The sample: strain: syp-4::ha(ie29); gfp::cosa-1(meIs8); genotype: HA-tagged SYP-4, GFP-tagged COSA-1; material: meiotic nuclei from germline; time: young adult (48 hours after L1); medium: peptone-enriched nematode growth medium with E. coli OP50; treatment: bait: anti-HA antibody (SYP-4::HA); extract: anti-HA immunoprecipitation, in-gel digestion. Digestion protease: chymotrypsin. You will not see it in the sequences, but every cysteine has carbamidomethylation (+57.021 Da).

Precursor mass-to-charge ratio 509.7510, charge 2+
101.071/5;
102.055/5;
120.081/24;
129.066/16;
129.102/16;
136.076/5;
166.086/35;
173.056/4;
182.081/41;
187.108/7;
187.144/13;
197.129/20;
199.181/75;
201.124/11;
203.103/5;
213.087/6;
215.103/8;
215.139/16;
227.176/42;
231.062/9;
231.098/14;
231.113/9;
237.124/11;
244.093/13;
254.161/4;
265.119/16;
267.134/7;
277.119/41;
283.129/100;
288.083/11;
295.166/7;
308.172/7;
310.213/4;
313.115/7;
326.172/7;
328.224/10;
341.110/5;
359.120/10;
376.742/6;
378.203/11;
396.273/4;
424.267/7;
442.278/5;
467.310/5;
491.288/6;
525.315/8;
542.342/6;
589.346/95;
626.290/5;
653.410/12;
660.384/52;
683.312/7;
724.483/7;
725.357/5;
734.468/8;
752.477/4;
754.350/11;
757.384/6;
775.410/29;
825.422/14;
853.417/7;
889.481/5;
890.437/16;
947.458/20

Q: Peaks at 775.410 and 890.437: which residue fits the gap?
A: With a residue mass of 115.027, aspartate (D) matches the gap of 115.027.

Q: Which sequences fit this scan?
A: AGDDAPRAVF
Est. probability: 0.99
Runners-up: none

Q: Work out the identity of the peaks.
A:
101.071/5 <a2>;
102.055/5 <n/a>;
120.081/24 <F immonium>;
129.066/16 <b2>;
129.102/16 <n/a>;
136.076/5 <n/a>;
166.086/35 <y1>;
173.056/4 <n/a>;
182.081/41 <n/a>;
187.108/7 <n/a>;
187.144/13 <n/a>;
197.129/20 <n/a>;
199.181/75 <n/a>;
201.124/11 <n/a>;
203.103/5 <n/a>;
213.087/6 <n/a>;
215.103/8 <n/a>;
215.139/16 <n/a>;
227.176/42 <n/a>;
231.062/9 <n/a>;
231.098/14 <n/a>;
231.113/9 <n/a>;
237.124/11 <n/a>;
244.093/13 <b3>;
254.161/4 <n/a>;
265.119/16 <n/a>;
267.134/7 <n/a>;
277.119/41 <n/a>;
283.129/100 <n/a>;
288.083/11 <internal GDD>;
295.166/7 <n/a>;
308.172/7 <n/a>;
310.213/4 <n/a>;
313.115/7 <n/a>;
326.172/7 <n/a>;
328.224/10 <n/a>;
341.110/5 <b4-H2O>;
359.120/10 <b4>;
376.742/6 <n/a>;
378.203/11 <n/a>;
396.273/4 <n/a>;
424.267/7 <internal PRAV>;
442.278/5 <n/a>;
467.310/5 <n/a>;
491.288/6 <n/a>;
525.315/8 <n/a>;
542.342/6 <n/a>;
589.346/95 <y5>;
626.290/5 <n/a>;
653.410/12 <n/a>;
660.384/52 <y6>;
683.312/7 <b7>;
724.483/7 <n/a>;
725.357/5 <n/a>;
734.468/8 <n/a>;
752.477/4 <n/a>;
754.350/11 <b8>;
757.384/6 <n/a>;
775.410/29 <y7>;
825.422/14 <a9>;
853.417/7 <b9>;
889.481/5 <n/a>;
890.437/16 <y8>;
947.458/20 <y9>

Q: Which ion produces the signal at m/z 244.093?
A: The annotation at m/z 244.093 is b3, which stands for the first 3 residues (AGD), charge 1+.

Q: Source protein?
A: Actin-1 (act-1, P0DM41), residues 23 to 32 (other genes whose proteins hold it: 3).